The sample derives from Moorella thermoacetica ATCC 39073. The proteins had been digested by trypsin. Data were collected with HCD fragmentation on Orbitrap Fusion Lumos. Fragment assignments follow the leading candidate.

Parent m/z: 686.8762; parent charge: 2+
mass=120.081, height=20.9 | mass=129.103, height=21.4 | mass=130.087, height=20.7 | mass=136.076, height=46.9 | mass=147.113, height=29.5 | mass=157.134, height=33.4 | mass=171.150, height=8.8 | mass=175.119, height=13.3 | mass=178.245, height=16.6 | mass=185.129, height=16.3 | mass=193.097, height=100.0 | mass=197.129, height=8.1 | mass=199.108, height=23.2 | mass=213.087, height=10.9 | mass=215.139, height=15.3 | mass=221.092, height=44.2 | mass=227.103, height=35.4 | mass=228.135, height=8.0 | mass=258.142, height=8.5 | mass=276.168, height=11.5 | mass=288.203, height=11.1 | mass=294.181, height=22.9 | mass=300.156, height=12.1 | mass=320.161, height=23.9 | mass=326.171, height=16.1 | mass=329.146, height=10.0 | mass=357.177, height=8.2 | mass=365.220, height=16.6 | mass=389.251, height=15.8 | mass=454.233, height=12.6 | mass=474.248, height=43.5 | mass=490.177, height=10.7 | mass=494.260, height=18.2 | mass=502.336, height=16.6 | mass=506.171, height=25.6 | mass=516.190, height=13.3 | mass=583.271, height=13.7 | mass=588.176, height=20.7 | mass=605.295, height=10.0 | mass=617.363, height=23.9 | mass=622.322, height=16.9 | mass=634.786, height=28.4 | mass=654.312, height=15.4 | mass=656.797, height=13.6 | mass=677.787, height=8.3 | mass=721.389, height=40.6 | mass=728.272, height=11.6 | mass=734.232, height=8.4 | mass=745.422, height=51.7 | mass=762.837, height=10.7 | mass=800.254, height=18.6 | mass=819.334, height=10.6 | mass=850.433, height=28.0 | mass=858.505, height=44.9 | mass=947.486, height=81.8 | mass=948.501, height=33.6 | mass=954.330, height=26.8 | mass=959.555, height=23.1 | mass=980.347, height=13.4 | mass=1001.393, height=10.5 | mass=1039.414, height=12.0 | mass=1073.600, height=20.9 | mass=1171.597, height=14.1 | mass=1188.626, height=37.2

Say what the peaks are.
175.12 [y1 +R], 276.17 [y2 +T], 389.25 [y3 +L], 502.34 [y4 +I], 617.36 [y5 +D], 745.42 [y6 +Q], 858.51 [y7 +L], 959.56 [y8 +T], 1073.60 [y9 +N], 1188.63 [y10 +D], 185.13 [b2 +AL], 300.16 [b3 +D], 1171.60 [y10-NH3], 157.13 [a2], 357.18 [int(LQD)]

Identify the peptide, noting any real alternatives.
1. ALDNTLQDILTR: 0.99